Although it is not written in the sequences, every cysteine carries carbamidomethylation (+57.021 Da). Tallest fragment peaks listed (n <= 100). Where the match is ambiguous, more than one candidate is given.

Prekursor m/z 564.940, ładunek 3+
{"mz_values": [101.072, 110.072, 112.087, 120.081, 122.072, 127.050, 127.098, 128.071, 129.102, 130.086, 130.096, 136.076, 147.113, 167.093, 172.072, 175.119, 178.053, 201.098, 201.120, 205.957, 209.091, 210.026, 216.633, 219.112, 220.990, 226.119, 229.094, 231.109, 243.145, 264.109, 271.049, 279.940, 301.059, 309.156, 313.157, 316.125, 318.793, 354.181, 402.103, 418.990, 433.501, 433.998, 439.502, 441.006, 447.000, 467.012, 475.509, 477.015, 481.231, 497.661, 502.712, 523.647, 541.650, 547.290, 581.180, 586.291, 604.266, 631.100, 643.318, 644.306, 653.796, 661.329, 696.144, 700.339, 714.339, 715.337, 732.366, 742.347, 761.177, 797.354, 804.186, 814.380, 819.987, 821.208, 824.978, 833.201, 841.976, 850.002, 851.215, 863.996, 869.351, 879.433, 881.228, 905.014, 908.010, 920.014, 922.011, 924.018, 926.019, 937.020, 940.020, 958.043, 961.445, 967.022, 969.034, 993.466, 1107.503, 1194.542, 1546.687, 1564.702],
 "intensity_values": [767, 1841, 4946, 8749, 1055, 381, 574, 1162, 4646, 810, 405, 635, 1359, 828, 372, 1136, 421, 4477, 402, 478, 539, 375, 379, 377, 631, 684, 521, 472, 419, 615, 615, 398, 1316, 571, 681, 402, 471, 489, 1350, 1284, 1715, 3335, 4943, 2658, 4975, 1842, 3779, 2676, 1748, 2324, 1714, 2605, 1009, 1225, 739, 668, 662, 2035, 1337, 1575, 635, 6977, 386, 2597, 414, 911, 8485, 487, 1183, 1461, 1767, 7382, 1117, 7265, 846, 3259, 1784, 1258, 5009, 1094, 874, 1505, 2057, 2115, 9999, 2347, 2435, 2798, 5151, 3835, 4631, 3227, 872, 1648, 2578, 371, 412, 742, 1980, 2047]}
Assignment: KGGQQSGGNFANDREK
ID confidence: 99%
Modified residues: none | Elemental formula: C68H109N25O26 | Share of listed intensity explained: 34% | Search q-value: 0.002 | Observed mass: 1691.798 Da | Order not shown by the fragments: R14-E15
Fragment matches: 120.08 F immonium, 732.37 y6, 814.38 b9, 661.33 y5, 112.09 R-NH3 immonium, 129.10 y1-H2O, 700.34 b8, 1564.70 y15, 1546.69 b15, 481.23 b10 2+, 644.31 y5-NH3, 879.43 y7, 797.35 b9-NH3, 147.11 y1, 643.32 b7, 547.29 y4, 715.34 y6-NH3, 961.45 b10, 130.09 y1-NH3, 101.07 Q immonium, 1194.54 y11, 226.12 b3-NH3, 313.16 b7-H2O 2+, 586.29 b6, 229.09 int. GGN, 354.18 b4-NH3, 243.15 b3, 714.34 y6-H2O, 1107.50 y10, 316.13 int. SGGN, 216.63 y3 2+, 993.47 y8

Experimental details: The proteins underwent trypsin digestion. The software merged each recognised isotope cluster into one peak at charge 1.